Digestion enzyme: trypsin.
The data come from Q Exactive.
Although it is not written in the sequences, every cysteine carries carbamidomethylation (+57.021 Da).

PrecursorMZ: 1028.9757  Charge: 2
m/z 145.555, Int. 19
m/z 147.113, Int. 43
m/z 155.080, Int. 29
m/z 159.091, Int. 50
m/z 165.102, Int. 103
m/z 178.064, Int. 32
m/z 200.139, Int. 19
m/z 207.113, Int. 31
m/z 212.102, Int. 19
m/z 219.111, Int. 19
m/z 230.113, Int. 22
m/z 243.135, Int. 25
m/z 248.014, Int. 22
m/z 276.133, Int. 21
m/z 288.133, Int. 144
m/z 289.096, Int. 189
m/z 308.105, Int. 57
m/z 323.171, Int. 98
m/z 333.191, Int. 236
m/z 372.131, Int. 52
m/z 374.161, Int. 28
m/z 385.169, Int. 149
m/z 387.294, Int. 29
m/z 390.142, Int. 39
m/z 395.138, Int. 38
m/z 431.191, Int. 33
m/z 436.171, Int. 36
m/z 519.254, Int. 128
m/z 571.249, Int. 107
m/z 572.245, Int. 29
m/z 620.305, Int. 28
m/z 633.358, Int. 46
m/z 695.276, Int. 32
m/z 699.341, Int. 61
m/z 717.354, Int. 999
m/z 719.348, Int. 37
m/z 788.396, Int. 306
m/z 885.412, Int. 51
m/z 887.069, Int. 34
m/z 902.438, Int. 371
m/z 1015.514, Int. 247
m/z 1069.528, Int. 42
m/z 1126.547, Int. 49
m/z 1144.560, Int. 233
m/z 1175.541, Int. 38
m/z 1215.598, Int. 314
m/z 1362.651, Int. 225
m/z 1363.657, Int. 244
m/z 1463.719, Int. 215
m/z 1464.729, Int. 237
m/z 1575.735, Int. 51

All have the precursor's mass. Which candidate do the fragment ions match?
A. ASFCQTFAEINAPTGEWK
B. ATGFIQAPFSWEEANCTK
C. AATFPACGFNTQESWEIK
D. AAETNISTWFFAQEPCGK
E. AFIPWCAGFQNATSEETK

A

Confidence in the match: secure
Explained peaks:
y1 +K: 147.113
y2 +W: 333.191
y4 +GE: 519.254
y5 +T: 620.305
y6 +P: 717.354
y7 +A: 788.396
y8 +N: 902.438
y9 +I: 1015.514
y10 +E: 1144.560
y11 +A: 1215.598
y12 +F: 1362.651
y13 +T: 1463.719
b6: 695.276
y6-H2O: 699.341
y8-NH3: 885.412
y10-H2O: 1126.547
b3-H2O: 288.133
QT-H2O internal: 212.102
FA internal: 219.111
QT internal: 230.113
EI internal: 243.135
CQ internal: 289.096
FC internal: 308.105
CQT-H2O internal: 372.131
PTGE internal: 385.169
CQT internal: 390.142
SFC internal: 395.138
PTGEW internal: 571.249
immonium W: 159.091
y12 iso1: 1363.657
y13 iso1: 1464.729